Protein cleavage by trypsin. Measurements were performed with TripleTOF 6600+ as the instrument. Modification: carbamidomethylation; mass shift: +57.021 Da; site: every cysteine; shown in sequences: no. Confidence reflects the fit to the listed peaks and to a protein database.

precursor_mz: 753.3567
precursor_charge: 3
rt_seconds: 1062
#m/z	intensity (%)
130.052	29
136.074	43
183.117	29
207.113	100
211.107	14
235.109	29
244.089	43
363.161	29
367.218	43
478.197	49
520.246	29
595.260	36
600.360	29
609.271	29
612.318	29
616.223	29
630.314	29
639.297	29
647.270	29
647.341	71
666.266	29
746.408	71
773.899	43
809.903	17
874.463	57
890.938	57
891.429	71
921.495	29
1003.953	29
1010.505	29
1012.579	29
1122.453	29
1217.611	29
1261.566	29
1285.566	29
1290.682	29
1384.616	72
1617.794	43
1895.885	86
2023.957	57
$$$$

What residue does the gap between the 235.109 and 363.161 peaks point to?
Measured gap 128.052 versus residue mass 128.059: a match to glutamine (Q).

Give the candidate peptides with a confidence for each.
SFQDYASNKEDVQVGNLESK, 0.99

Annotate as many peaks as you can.
136.074 immonium Y, 207.113 a2, 235.109 b2, 363.161 b3, 478.197 b4, 630.314 y6-NH3, 647.341 y6, 746.408 y7, 773.899 y14^2, 874.463 y8, 890.938 y16^2, 1003.953 b18-H2O^2, 1217.611 y11, 1384.616 b12, 1617.794 y15, 1895.885 b17, 2023.957 y18

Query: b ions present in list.
b2, b3, b4, b12 and b17.

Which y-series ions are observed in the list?
y6, y7, y8, y11, y14, y15, y16 and y18.

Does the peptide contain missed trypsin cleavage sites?
Cleavage did not occur after K9; the total is 1.

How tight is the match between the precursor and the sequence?
m/z (calc) = 753.3572; error = -0.7 ppm.